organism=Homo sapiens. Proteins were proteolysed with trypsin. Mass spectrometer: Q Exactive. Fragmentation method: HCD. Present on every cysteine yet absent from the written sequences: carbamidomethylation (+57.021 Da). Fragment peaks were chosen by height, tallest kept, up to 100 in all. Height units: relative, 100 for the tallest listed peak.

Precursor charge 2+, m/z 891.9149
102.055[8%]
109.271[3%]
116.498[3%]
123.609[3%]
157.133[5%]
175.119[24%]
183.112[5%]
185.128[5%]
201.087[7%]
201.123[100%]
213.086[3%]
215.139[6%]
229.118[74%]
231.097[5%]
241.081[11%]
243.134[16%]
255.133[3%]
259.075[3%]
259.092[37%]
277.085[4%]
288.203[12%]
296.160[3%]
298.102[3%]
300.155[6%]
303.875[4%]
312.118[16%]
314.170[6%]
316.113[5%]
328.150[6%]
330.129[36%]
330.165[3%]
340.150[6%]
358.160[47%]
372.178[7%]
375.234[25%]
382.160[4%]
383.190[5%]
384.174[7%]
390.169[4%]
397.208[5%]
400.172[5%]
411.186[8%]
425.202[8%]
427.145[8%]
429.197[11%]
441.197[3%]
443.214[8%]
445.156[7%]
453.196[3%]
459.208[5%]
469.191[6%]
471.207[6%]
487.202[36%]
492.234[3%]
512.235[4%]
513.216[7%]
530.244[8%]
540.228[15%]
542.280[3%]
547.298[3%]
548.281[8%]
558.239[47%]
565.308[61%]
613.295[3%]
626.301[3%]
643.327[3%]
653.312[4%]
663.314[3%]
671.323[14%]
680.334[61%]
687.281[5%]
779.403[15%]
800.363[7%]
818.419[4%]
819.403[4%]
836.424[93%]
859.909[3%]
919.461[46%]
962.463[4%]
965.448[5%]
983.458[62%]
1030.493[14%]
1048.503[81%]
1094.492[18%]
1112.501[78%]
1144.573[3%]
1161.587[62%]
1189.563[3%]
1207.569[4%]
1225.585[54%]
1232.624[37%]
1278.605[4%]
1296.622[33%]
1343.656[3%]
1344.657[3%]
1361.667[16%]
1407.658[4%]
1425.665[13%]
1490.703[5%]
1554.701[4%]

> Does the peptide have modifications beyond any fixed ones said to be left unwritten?
Yep: oxidation on M8 and oxidation to kynurenine on W12.

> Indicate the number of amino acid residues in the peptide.
Residues: 15.

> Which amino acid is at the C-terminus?
Arginine, R.

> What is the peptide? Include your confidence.
- DLEEALEM[Oxidation]GVDW[Trp->Kynurenin]SLR: 90%

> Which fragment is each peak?
m/z 175.12: y1
m/z 288.20: y2
m/z 375.23: y3
m/z 565.31: y4
m/z 680.33: y5
m/z 779.40: y6
m/z 836.42: y7
m/z 983.46: y8
m/z 492.23: y8++
m/z 1112.50: y9
m/z 1225.59: y10
m/z 613.30: y10++
m/z 1296.62: y11
m/z 1425.67: y12
m/z 1554.70: y13
m/z 229.12: b2
m/z 358.16: b3
m/z 487.20: b4
m/z 558.24: b5
m/z 671.32: b6
m/z 800.36: b7
m/z 547.30: y4-H2O
m/z 548.28: y4-NH3
m/z 663.31: y5-NH3
m/z 818.42: y7-H2O
m/z 819.40: y7-NH3
m/z 919.46: y8-CH4SO
m/z 965.45: y8-H2O
m/z 1048.50: y9-CH4SO
m/z 1094.49: y9-H2O
m/z 1161.59: y10-CH4SO
m/z 1207.57: y10-H2O
m/z 1232.62: y11-CH4SO
m/z 1278.61: y11-H2O
m/z 1361.67: y12-CH4SO
m/z 1407.66: y12-H2O
m/z 1490.70: y13-CH4SO
m/z 340.15: b3-H2O
m/z 469.19: b4-H2O
m/z 540.23: b5-H2O
m/z 653.31: b6-H2O
m/z 201.12: a2
m/z 330.17: a3
m/z 459.21: a4
m/z 530.24: a5
m/z 643.33: a6
m/z 859.91: parent-CH4SO++
m/z 157.13: AL-CO internal
m/z 185.13: AL internal
m/z 201.09: EA internal
m/z 215.14: LE-CO internal
m/z 231.10: EE-CO internal
m/z 241.08: EE-H2O internal
m/z 243.13: LE internal
m/z 259.08: EM[Oxidation]-H2O internal
m/z 259.09: EE internal
m/z 277.09: EM[Oxidation] internal
m/z 296.16: EAL-H2O internal
m/z 312.12: EEA-H2O internal
m/z 314.17: EAL internal
m/z 330.13: EEA internal
m/z 372.18: LEE internal
m/z 390.17: LEM[Oxidation] internal
m/z 443.21: LEEA internal
m/z 102.06: imm(E)

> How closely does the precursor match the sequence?
The calculated m/z comes out at 891.9144, for an error of +0.6 ppm.